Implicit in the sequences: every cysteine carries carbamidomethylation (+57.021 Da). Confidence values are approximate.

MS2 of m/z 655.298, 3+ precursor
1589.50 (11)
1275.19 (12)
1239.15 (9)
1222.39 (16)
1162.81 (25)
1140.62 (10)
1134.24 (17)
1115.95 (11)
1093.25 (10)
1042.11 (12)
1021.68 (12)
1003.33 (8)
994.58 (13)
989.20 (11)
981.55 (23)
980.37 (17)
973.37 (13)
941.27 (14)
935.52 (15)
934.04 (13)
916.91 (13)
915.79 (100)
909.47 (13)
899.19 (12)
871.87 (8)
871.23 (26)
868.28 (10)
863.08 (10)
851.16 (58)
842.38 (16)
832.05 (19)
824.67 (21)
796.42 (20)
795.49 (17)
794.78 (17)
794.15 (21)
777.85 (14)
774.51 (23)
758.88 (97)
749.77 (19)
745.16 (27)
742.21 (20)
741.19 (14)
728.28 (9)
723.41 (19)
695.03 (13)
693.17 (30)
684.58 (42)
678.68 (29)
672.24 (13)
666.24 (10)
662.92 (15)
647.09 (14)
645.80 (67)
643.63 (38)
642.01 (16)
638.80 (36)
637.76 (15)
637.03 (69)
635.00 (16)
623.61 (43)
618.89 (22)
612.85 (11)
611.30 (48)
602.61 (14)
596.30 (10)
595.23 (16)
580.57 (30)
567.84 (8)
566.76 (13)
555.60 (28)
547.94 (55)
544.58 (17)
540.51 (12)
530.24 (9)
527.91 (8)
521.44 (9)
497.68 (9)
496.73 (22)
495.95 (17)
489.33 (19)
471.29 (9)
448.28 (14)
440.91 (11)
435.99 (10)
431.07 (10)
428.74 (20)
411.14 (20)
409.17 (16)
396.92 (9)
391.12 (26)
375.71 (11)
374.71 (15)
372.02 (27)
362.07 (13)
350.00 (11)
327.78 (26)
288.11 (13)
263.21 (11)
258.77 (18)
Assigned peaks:
* 263.21 = y2
* 391.12 = y3
* 448.28 = y4
* 566.76 = y9++
* 595.23 = y5
* 742.21 = y6
* 758.88 = b13++
* 851.16 = b15++
* 871.23 = y7
* 915.79 = b16++
* 1222.39 = b11
Sequences that fit: {"IQTADMTAFNEFFGKED": 0.99}
Modified residues: none | Calculated mass: 1962.8669 Da | Intensity explained: 20% | Backbone bonds with an ion: 8 of 16 | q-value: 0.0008 | Neutral mass: 1962.872 Da

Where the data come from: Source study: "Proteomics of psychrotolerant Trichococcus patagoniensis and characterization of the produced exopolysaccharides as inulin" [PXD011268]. Material from Trichococcus patagoniensis was analysed. Conditions of this sample: strain: DSM 18806T; material: cells; treatment: growth at 30 °C; extract: French press lysate, in-gel tryptic digest; fraction: gel slice b. Digestion protease: trypsin. Spectra were recorded on LTQ Orbitrap using CID fragmentation. Fragment m/z values are accurate only to about 0.5.